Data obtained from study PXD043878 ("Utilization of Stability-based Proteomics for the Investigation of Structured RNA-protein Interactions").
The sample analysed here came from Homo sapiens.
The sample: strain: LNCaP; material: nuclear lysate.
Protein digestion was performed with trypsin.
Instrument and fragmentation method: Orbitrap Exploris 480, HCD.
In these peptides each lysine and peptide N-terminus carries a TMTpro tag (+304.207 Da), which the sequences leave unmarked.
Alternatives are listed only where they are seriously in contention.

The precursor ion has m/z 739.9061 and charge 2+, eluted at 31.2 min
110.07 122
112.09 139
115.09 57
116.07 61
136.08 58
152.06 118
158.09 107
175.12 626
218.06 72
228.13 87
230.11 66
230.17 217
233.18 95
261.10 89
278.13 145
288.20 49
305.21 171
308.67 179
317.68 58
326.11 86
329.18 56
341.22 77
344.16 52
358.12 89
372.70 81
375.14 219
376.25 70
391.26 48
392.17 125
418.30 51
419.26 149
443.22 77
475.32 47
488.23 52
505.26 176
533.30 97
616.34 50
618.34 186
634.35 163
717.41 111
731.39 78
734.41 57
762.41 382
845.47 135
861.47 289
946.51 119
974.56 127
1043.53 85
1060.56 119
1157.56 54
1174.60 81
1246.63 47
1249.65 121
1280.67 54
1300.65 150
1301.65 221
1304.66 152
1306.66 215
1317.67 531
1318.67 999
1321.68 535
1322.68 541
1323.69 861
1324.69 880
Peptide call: NNTQVLINCR
Confidence: 99%
Alternative assignments: n/a
Explained intensity: 38%
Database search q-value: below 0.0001
Protein's organism: Homo sapiens
Residues the ladder does not order: none
Peak identities: 112.09 is imm R-NH3; 158.09 is y1-NH3; 175.12 is y1; 261.10 is y2-NH3; 278.13 is y2; 305.21 is tag ion; 329.18 is int(TQV); 341.22 is int(QVL); 344.16 is int(NTQ); 375.14 is y3-NH3; 391.26 is a1; 392.17 is y3; 419.26 is b1; 443.22 is int(NTQV); 488.23 is y4-NH3; 505.26 is y4; 533.30 is b2; 616.34 is b3-H2O; 618.34 is y5; 634.35 is b3; 717.41 is y6; 731.39 is parent-NH3 2+; 734.41 is a4; 762.41 is b4; 845.47 is y7; 861.47 is b5; 946.51 is y8; 974.56 is b6; 1043.53 is y9-NH3; 1060.56 is y9